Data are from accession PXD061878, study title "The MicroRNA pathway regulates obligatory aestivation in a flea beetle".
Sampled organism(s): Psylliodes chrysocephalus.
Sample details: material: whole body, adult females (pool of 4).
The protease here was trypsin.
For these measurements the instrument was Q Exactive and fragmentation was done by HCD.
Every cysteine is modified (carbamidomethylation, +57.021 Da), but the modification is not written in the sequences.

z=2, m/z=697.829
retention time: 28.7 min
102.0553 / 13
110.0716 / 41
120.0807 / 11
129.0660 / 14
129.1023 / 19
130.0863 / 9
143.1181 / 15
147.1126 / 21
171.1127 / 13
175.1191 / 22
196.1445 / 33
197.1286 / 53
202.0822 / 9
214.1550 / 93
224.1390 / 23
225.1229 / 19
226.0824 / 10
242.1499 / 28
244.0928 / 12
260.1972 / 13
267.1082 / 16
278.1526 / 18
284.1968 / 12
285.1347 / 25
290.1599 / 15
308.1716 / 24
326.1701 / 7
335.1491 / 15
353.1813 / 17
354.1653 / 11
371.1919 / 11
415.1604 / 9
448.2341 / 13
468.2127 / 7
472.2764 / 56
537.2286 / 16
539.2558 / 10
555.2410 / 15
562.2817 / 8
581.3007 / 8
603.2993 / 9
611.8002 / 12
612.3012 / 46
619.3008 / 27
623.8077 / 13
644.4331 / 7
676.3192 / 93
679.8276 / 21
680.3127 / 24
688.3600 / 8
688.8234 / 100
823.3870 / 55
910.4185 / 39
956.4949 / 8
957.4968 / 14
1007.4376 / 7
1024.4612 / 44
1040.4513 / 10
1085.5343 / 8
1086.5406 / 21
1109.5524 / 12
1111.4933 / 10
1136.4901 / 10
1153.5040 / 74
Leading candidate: QIENSFGGNICR
Confidence: about even, 50%
Not ruled out: QIENSFGGNLCR (about even, 50%)
The I/L forms fit the peaks equally well.
Neutral mass: 1393.643 Da
Explained peaks for the first candidate: immonium E (102.06); immonium F (120.08); y(1) (175.12); internal NS (202.08); a(2) (214.16); b(2)-18 (224.14); b(2)-17 (225.12); internal EN-18 (226.08); b(2) (242.15); internal EN (244.09); y(2) (335.15); b(3)-18 (353.18); b(3)-17 (354.17); b(3) (371.19); y(3) (448.23); b(4)-17 (468.21); b(5)-17 (555.24); y(4) (562.28); y(5) (619.30); y(6) (676.32); p-18^2+ (688.82); y(7) (823.39); y(8) (910.42); y(9)-17 (1007.44); y(9) (1024.46); y(10) (1153.50)